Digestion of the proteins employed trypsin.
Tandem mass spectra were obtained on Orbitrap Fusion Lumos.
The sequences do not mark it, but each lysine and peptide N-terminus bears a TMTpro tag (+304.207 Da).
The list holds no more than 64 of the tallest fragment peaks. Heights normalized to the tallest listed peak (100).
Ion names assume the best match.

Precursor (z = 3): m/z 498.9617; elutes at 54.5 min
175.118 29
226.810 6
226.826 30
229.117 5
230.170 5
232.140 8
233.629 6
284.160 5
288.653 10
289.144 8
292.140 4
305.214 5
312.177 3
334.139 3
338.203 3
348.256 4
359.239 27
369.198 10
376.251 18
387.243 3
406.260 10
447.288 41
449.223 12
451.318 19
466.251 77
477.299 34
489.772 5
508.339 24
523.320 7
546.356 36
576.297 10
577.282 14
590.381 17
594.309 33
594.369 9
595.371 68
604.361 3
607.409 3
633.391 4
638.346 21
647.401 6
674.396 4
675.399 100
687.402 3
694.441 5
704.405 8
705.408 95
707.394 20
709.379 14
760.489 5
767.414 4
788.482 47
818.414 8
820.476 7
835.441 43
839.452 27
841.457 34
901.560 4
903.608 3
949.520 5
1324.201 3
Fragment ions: y1 +R (175.118); y2 +H (312.177); y3 +G (369.198); y4 +P (466.251); y4^2 (233.629); y5 +Q (594.309); y6 +I (707.394); y7 +L (820.476); y8 +E (949.520); b1 +A (376.251); b2 +A (447.288); b3 +V (546.356); b4 +E (675.399); b5 +L (788.482); b6 +I (901.560); y4-17 (449.223); y5-17 (577.282); y5-17^2 (289.144); a1 (348.256); a4 (647.401); a5 (760.489); int(VE) (229.117); int(PGH) (292.140); tag ion (305.214)
ID: AAVELIQPGHR
How sure: 99%
Alternative assignments: nothing close
Mods: only the fixed ones; Bond coverage: 10 of 10